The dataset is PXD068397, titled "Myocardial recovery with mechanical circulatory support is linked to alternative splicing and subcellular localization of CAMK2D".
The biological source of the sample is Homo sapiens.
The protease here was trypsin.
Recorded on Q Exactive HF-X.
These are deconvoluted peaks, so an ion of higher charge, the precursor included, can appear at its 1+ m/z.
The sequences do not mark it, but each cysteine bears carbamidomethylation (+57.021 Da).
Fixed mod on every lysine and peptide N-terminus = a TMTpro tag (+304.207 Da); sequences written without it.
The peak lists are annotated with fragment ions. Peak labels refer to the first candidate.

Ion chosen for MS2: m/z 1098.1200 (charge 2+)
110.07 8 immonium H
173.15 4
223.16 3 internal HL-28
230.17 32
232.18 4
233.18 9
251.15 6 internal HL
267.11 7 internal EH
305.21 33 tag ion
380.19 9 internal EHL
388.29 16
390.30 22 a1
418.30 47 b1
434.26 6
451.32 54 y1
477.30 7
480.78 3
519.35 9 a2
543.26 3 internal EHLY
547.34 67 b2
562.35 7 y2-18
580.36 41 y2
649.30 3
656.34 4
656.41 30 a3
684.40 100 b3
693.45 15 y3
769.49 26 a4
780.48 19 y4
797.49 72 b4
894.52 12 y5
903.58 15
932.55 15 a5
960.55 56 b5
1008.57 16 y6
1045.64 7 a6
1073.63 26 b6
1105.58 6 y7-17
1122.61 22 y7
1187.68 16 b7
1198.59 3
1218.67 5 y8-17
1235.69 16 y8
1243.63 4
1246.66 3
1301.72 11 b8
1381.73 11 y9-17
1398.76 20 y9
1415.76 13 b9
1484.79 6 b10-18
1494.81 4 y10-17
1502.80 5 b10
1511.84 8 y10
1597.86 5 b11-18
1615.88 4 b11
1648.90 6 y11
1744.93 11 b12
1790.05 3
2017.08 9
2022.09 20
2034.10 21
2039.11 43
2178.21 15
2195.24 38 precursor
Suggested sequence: LEHLYLNNNSIEK (confidence 99%)
Modified residues: only the fixed ones
Elemental formula: C86[13C]14H161N21[15N]4O29
Monoisotopic mass: 2194.2243 Da
Error: +0.5 ppm
Cleavages seen: 12 of 12
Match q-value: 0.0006
Precursor neutral mass: 2194.225 Da